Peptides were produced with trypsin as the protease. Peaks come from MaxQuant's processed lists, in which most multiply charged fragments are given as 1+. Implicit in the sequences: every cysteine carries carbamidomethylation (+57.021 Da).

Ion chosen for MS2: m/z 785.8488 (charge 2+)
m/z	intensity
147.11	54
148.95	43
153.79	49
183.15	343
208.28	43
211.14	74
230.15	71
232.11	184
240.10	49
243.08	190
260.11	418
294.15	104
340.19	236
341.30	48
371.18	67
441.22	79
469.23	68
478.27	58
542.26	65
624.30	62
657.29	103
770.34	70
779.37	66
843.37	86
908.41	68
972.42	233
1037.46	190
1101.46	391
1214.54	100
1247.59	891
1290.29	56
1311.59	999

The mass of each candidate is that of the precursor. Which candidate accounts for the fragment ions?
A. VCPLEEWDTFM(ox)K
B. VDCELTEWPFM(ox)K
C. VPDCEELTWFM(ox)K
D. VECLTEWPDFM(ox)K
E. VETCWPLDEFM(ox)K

Option A, VCPLEEWDTFM(ox)K.

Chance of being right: 0.99
Fragment matches: 147.11 [y1+] | 294.15 [y2+] | 441.22 [y3+] | 542.26 [y4+] | 657.29 [y5+] | 843.37 [y6+] | 972.42 [y7+] | 1101.46 [y8+] | 1214.54 [y9+] | 1311.59 [y10+] | 260.11 [b2+] | 230.15 [y2-CH4SO+] | 779.37 [y6-CH4SO+] | 908.41 [y7-CH4SO+] | 1037.46 [y8-CH4SO+] | 1247.59 [y10-CH4SO+] | 232.11 [a2+] | 183.15 [int PL-CO] | 211.14 [int PL] | 340.19 [int PLE] | 371.18 [int CPL] | 770.34 [int PLEEWD]